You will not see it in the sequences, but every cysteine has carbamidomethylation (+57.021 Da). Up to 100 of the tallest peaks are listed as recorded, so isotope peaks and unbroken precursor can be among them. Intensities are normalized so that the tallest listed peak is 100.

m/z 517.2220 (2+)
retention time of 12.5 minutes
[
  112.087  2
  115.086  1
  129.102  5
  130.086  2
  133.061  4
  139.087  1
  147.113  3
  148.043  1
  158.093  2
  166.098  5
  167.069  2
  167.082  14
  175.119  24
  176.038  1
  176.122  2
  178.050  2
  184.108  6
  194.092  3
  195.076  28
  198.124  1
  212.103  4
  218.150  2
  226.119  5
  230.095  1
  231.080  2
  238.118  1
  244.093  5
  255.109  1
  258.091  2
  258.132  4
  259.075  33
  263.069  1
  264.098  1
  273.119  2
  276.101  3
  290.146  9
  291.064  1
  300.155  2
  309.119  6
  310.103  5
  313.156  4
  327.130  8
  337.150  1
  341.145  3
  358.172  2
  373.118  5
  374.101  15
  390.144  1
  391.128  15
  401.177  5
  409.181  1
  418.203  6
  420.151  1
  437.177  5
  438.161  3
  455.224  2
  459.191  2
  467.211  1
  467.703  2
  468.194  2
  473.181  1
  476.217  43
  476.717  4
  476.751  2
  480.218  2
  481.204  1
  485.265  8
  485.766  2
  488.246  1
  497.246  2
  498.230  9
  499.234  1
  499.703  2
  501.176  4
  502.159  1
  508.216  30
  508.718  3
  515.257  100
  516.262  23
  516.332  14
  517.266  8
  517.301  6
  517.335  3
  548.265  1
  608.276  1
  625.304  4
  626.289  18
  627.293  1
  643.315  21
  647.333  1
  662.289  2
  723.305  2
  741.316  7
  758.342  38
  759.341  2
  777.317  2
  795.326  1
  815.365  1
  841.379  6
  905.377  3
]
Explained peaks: 112.087 [Imm-R-NH3] | 158.093 [y1-NH3] | 175.119 [y1] | 176.122 [y1 isotope] | 198.124 [internal QP-CO] | 212.103 [b2-CH4SO] | 226.119 [internal QP] | 244.093 [internal DQ] | 258.091 [b2-H2O] | 258.132 [y4^2+] | 259.075 [b2-NH3] | 263.069 [internal M(ox)D] | 273.119 [y2-NH3] | 276.101 [b2] | 290.146 [y2] | 313.156 [y5-H2O^2+] | 327.130 [b3-CH4SO] | 341.145 [internal DQP] | 373.118 [b3-H2O] | 374.101 [b3-NH3] | 391.128 [b3] | 401.177 [y3-NH3] | 418.203 [y3] | 497.246 [y4-H2O] | 498.230 [y4-NH3] | 499.234 [y4-NH3 isotope] | 501.176 [b4-H2O] | 502.159 [b4-NH3] | 508.216 [precursor-H2O^2+] | 508.718 [precursor-H2O^2+ isotope] | 515.257 [y4] | 516.262 [y4 isotope] | 517.266 [y4 2nd isotope] | 625.304 [y5-H2O] | 626.289 [y5-NH3] | 627.293 [y5-NH3 isotope] | 643.315 [y5] | 741.316 [y6-NH3] | 758.342 [y6] | 759.341 [y6 isotope] | 795.326 [b7-CH4SO] | 841.379 [y7-CH4SO] | 905.377 [y7]
Interpretation: QM(ox)DQPQDR
Estimated confidence: very high
Modifications: oxidation on M2
Elemental formula: C39H64N14O17S
Calculated monoisotopic mass: 1032.4295 Da
Mass error: -0.0 ppm
Share of listed intensity explained: 66%
Bond coverage: 7 of 7

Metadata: The sample was taken from Homo sapiens. Sample details: clinical group: histologically normal; time: adult; material: natural killer cells; extract: SDS-PAGE gel protein fractionation; method: gel fractionation, LTQ Orbitrap Elite; fraction: 07. Enzymatic digestion was performed using trypsin. Frag. method: HCD.